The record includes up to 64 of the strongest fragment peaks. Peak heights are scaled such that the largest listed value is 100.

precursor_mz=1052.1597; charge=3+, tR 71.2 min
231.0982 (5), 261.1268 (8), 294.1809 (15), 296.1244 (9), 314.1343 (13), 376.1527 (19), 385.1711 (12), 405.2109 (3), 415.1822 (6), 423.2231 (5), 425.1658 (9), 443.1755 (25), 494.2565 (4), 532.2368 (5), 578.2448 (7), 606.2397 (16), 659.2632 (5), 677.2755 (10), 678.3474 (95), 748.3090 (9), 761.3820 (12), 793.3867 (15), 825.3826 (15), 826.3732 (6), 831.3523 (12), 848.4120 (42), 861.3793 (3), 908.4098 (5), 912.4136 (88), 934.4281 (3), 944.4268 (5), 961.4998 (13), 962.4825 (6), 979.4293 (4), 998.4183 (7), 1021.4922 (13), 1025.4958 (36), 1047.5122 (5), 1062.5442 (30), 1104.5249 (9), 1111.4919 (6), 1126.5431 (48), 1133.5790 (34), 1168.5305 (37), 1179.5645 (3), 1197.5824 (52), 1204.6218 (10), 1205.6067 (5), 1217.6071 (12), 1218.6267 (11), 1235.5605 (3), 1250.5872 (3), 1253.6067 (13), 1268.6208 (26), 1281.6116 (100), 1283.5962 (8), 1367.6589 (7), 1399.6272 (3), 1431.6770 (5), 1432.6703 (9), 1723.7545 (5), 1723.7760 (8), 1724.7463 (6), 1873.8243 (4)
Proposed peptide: LM[+15.9949]DIDQEHLGIPDTEYAATISM[+15.9949]PSAEFK
Probability correct: 99%
Formula: C137H212N32O49S2; Monoisotopic mass: 3153.4522 Da; Error: +1.6 ppm; Measured neutral mass: 3153.457 Da
Ion assignments:
231.0982 5 internal TE
261.1268 8 b2
294.1809 15 y2
296.1244 9 internal PDT-H2O
314.1343 13 internal PDT
376.1527 19 b3
385.1711 12 internal PSAE
405.2109 3 y3-H2O
415.1822 6 ?
423.2231 5 y3
425.1658 9 ?
443.1755 25 internal PDTE
494.2565 4 y4
532.2368 5 internal PSAEF
578.2448 7 ?
606.2397 16 internal PDTEY
659.2632 5 ?
677.2755 10 internal PDTEYA
678.3474 95 y6
748.3090 9 ?
761.3820 12 y7-CH4SO
793.3867 15 ?
825.3826 15 y7
826.3732 6 ?
831.3523 12 ?
848.4120 42 y8-CH4SO
861.3793 3 ?
908.4098 5 ?
912.4136 88 y8
934.4281 3 b8-CH4SO
944.4268 5 ?
961.4998 13 y9-CH4SO
962.4825 6 ?
979.4293 4 ?
998.4183 7 b8
1021.4922 13 ?
1025.4958 36 y9
1047.5122 5 b9-CH4SO
1062.5442 30 y10-CH4SO
1104.5249 9 b10-CH4SO
1111.4919 6 b9
1126.5431 48 y10
1133.5790 34 y11-CH4SO
1168.5305 37 b10
1179.5645 3 y11-H2O
1197.5824 52 y11
1204.6218 10 y12-CH4SO
1205.6067 5 ?
1217.6071 12 b11-CH4SO
1218.6267 11 ?
1235.5605 3 ?
1250.5872 3 ?
1253.6067 13 ?
1268.6208 26 y12
1281.6116 100 b11
1283.5962 8 ?
1367.6589 7 ?
1399.6272 3 ?
1431.6770 5 y13
1432.6703 9 ?
1723.7545 5 ?
1723.7760 8 b15
1724.7463 6 ?
1873.8243 4 y17

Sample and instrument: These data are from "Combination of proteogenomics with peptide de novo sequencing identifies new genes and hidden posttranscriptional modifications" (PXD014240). The analysed material came from Sordaria macrospora. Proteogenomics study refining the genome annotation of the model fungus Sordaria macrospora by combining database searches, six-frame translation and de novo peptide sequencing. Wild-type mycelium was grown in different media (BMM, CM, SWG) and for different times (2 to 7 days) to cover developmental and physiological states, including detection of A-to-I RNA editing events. The proteins had been digested by trypsin.